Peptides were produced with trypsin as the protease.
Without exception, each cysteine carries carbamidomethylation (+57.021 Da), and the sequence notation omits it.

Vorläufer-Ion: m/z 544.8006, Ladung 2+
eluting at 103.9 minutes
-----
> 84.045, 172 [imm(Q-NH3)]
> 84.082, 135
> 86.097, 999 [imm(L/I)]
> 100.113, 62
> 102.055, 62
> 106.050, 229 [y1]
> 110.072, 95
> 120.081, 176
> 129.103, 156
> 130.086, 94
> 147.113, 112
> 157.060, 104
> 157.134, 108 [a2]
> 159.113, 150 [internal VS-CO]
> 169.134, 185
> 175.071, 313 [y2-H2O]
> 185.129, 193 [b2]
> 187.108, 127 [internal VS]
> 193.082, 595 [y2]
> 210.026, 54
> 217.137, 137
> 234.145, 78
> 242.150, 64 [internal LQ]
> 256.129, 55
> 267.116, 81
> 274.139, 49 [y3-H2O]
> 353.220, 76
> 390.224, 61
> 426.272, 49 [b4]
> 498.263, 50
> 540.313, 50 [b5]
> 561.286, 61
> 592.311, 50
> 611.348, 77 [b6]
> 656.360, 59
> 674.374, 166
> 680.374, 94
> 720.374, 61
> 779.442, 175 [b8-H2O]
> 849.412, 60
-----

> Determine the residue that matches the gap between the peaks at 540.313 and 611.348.
Difference 71.035, in line with alanine (A) (residue mass 71.037).

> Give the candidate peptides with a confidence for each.
IALQNAVSVSS [99%]

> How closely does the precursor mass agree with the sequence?
theoretical_mz=544.8009; error=-0.6 ppm.

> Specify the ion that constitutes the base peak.
At m/z 86.097: imm(L/I), corresponding to the immonium ion of leucine or isoleucine.

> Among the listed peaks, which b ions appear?
b2, b4, b5 and b6.

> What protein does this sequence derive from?
Chaperonin GroEL (groEL, P42383, Helicobacter pylori), residues 499 to 509.